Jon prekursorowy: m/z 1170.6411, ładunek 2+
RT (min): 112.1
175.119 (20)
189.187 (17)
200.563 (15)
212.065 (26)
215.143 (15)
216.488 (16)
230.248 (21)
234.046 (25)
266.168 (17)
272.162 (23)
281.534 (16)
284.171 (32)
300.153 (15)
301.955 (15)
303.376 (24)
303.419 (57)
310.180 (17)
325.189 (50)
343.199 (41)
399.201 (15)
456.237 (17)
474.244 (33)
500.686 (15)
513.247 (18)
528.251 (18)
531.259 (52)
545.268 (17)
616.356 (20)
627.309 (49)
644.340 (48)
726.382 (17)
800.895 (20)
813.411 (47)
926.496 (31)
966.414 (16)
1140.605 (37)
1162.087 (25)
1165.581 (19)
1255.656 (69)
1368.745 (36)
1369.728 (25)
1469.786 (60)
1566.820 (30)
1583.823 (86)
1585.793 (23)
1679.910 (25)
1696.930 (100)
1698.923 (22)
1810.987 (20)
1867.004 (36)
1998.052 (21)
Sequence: AVTAMGILNTIDTLLSVVEDHK
Confidence: fairly high, 90%
Modified residues: none; Chemical formula: C102H174N26O34S; Monoisotopic mass: 2339.2406 Da; Explained intensity: 65%; Protein match: Importin-7 (IPO7, O95373); Protein's organism: Homo sapiens; Measured neutral mass: 2339.268 Da
Labelled peaks: 272.162 -> b3 | 284.171 -> y2 | 325.189 -> b4-H2O | 343.199 -> b4 | 399.201 -> y3 | 456.237 -> b5-H2O | 474.244 -> b5 | 513.247 -> b6-H2O | 528.251 -> y4 | 531.259 -> b6 | 627.309 -> y5 | 644.340 -> b7 | 726.382 -> y6 | 813.411 -> y7 | 926.496 -> y8 | 1140.605 -> y10 | 1255.656 -> y11 | 1368.745 -> y12 | 1469.786 -> y13 | 1566.820 -> y14-NH3 | 1583.823 -> y14 | 1679.910 -> y15-NH3 | 1696.930 -> y15 | 1867.004 -> y17 | 1998.052 -> y18

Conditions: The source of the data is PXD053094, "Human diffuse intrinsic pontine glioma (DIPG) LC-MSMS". The sample material stems from Homo sapiens. Sample conditions: material: anti-Flag immunoprecipitate from whole-cell lysate; extract: Flag affinity pull-down, SDS-PAGE gel bands. Peptides were generated by digestion with trypsin. MS2 spectra: HCD, acquired on Q Exactive HF.